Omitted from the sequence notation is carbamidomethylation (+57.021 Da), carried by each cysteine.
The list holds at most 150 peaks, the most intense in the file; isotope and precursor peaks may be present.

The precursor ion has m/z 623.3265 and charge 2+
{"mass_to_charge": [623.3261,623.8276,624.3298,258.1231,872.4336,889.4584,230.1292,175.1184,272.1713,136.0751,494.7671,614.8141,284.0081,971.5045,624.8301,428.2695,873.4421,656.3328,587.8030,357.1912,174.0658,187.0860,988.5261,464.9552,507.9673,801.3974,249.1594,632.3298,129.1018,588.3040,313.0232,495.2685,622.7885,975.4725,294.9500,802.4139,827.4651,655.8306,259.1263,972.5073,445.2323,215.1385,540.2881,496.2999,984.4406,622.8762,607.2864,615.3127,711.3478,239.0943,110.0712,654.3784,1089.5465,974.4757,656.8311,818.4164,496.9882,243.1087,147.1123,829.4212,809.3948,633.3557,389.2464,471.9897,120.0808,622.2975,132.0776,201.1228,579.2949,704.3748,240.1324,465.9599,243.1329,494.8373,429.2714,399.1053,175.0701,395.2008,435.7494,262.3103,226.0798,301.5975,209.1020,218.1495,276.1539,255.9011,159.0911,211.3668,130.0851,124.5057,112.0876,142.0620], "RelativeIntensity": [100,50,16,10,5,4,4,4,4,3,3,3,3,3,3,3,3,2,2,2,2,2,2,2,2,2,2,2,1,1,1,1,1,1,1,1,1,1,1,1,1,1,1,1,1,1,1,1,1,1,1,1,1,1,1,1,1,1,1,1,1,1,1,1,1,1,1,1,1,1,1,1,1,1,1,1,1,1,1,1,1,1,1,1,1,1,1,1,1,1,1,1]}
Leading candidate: AWVANFERPR
Estimated probability: 99%
Other possibilities: n/a
PTMs: none
Elemental formula: C57H84N18O14
Calculated mass: 1244.6414 Da
Precursor error: -2.4 ppm
Share of listed intensity explained: 81%
Source protein: Cryptochrome-1 (CRY1, Q16526)
Taxon: Homo sapiens
Order taken from the database: F6-E7
Labelled peaks:
m/z 175.1184: y1
m/z 272.1713: y2
m/z 428.2695: y3
m/z 704.3748: y5
m/z 818.4164: y6
m/z 889.4584: y7
m/z 445.2323: y7^2+
m/z 988.5261: y8
m/z 494.7671: y8^2+
m/z 587.8030: y9^2+
m/z 258.1231: b2
m/z 357.1912: b3
m/z 974.4757: b8
m/z 540.2881: y4-17
m/z 801.3974: y6-17
m/z 872.4336: y7-17
m/z 971.5045: y8-17
m/z 579.2949: y9-17^2+
m/z 230.1292: a2
m/z 614.8141: prec-17^2+
m/z 623.3261: prec^2+
m/z 112.0876: R-17 immonium
m/z 120.0808: F immonium
m/z 159.0911: W immonium
m/z 259.1263: b2 isotope
m/z 429.2714: y3 isotope
m/z 495.2685: y8^2+ isotope
m/z 588.3040: y9^2+ isotope
m/z 615.3127: prec-17^2+ isotope
m/z 623.8276: prec^2+ isotope
m/z 624.3298: prec^2+ 2nd isotope
m/z 624.8301: prec^2+ 3rd isotope
m/z 873.4421: y7-17 isotope
m/z 972.5073: y8-17 isotope

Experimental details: Sample organism: Homo sapiens. The digesting enzyme was trypsin. Fragment ions were generated by HCD.